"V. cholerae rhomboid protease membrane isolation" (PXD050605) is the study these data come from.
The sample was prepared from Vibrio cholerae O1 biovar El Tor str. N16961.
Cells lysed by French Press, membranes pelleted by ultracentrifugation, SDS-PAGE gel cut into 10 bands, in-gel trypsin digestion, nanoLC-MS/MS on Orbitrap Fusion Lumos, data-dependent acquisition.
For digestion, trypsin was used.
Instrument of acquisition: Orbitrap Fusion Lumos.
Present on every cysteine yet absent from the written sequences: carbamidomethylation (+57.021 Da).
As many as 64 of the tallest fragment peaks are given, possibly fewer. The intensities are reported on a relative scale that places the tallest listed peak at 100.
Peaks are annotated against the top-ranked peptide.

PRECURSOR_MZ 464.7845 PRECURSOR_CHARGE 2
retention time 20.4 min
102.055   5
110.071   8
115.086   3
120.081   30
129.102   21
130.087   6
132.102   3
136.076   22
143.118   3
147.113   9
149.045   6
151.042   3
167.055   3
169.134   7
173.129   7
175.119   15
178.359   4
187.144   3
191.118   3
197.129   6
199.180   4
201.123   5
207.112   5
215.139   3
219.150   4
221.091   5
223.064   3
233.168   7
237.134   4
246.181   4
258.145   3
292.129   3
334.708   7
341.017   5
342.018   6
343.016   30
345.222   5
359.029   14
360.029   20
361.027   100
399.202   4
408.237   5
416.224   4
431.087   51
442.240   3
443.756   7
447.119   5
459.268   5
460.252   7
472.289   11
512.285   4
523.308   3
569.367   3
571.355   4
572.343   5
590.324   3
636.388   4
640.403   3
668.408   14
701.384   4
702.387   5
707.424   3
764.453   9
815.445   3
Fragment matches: y1 +R at 175.12, y4 +SPI at 472.29, y5 +V at 571.36, y6 +P at 668.41, y6^2 at 334.71, a2 at 233.17, imm. F at 120.08
Suggested sequence: FLPVSPIR
Estimated confidence: confident, 98%
Runners-up: none close
Monoisotopic mass: 927.5542 Da | Precursor mass error: +0.3 ppm | Bond coverage: 4 of 7 | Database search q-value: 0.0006 | Protein match: RNA polymerase-associated protein RapA (rapA, Q9KP70) | Organism: Vibrio cholerae | Precursor neutral mass: 927.554 Da | Residues whose order the peaks leave open: F1-L2, S5-I7